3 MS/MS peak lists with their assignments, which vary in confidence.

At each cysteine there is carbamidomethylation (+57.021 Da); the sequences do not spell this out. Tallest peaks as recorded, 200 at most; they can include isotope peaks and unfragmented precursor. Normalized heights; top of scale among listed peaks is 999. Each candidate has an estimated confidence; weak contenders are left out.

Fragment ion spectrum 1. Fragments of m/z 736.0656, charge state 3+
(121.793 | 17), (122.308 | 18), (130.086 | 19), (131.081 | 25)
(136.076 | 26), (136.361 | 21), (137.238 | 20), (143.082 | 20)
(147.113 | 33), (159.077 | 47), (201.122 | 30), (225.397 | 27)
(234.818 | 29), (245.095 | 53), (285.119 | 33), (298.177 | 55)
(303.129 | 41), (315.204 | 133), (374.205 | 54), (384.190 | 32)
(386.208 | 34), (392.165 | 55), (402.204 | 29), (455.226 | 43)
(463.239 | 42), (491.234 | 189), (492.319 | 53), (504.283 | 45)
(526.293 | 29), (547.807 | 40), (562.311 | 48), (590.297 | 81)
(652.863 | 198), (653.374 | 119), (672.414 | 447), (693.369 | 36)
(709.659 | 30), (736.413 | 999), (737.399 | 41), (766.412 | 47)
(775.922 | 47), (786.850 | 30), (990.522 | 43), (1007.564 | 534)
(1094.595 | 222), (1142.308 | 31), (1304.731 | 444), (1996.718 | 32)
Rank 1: SASGVAALSGTPLSPGAVRPDPAK
Reliability: very likely
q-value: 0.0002
Neutral mass: 2205.175 Da
Annotation: 130.086 y(1)-NH3; 131.081 a(2); 143.082 internal AA; 147.113 y(1); 159.077 b(2); 201.122 y(2)-NH3; 285.119 b(4)-H2O; 298.177 y(3)-NH3; 303.129 b(4); 315.204 y(3); 374.205 a(5); 384.190 b(5)-H2O; 402.204 b(5); 455.226 b(6)-H2O; 504.283 y(10)++; 547.807 y(11)++; 652.863 y(13)++; 766.412 y(16)-H2O++; 990.522 y(10)-NH3; 1007.564 y(10); 1094.595 y(11); 1304.731 y(13)

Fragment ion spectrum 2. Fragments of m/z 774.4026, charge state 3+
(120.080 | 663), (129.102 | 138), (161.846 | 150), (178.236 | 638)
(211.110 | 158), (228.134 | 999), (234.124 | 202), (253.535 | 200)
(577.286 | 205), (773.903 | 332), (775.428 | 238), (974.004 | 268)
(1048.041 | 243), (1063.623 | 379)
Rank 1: INFSDNYQYISHGPLNLVVK
Reliability: toss-up
Neutral mass: 2320.186 Da
Annotation: 120.080 imm(F); 129.102 y(1)-H2O; 211.110 b(2)-NH3; 228.134 b(2); 974.004 y(17)++; 1063.623 y(10)

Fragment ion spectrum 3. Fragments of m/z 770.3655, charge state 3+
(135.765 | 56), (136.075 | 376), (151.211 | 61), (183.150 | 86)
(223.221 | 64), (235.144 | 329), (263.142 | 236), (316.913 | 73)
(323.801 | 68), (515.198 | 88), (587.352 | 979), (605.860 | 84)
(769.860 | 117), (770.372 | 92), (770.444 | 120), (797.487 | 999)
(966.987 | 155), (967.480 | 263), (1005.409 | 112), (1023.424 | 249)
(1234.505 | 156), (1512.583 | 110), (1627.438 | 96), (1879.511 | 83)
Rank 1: (pyro)-QWEEQHTTPNYDPIPTLTR
Reliability: toss-up
Neutral mass: 2308.075 Da
Annotation: 136.075 imm(Y); 587.352 y(5); 797.487 y(7); 1005.409 b(8)-H2O; 1023.424 b(8); 1234.505 b(10); 1512.583 b(12)

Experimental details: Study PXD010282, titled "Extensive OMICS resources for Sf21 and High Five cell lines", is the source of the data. Organisms in this study: Spodoptera frugiperda and Trichoplusia ni. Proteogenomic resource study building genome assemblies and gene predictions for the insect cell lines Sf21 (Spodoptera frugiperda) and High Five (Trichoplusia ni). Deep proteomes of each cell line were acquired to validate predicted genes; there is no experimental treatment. Proteins were digested with trypsin. Fragment peaks have been charge-reduced to 1+ wherever their charge could be determined.